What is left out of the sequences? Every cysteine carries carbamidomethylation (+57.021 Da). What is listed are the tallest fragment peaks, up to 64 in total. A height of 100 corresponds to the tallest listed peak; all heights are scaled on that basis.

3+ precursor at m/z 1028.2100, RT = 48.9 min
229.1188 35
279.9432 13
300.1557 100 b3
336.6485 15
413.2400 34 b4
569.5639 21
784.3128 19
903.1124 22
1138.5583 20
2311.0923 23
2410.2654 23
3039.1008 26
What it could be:
* GELLEEEGPNLQAKM(ox)HYLESSLIPKLK | low, 60%

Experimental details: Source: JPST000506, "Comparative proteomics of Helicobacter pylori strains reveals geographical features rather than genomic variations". Experimental condition: organism: Helicobacter pylori. Protease for the digest: trypsin.